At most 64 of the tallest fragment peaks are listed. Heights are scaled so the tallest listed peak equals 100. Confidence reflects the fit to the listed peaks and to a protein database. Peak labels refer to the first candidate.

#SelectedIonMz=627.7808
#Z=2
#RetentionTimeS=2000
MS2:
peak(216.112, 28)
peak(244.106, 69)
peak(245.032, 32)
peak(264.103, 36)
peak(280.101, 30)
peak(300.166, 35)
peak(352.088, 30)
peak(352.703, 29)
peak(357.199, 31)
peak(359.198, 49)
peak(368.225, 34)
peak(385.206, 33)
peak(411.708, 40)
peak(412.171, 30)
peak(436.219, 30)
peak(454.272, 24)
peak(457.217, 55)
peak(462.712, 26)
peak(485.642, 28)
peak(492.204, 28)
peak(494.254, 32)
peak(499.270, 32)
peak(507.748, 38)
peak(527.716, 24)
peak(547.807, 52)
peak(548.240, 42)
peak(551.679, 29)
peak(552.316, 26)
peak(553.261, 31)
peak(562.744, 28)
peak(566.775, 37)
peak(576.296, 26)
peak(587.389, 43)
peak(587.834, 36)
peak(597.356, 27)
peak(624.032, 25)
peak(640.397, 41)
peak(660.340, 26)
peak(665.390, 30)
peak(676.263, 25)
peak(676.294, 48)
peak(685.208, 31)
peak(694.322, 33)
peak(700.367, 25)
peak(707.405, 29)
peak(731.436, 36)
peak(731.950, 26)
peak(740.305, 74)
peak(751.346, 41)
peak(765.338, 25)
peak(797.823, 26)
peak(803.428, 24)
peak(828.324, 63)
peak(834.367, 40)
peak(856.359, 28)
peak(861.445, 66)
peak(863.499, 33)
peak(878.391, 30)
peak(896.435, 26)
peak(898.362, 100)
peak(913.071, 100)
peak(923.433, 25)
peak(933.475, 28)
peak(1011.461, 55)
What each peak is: 740.305: y6, 898.362: y8, 1011.461: y9, 244.106: b2, 357.199: b3, 359.198: y3-CH4SO, 216.112: a2
Leading candidate: GWIASAMDM(+15.99)EK
Conf.: 45%
Runners-up: GWIASAM(+15.99)DMEK [40%]
Organism: Caulobacter vibrioides

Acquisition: Sample origin: Caulobacter vibrioides NA1000. Recorded for this sample: strain: NA1000; material: whole cells. The digest was prepared with trypsin. MS instrument: timsTOF Pro.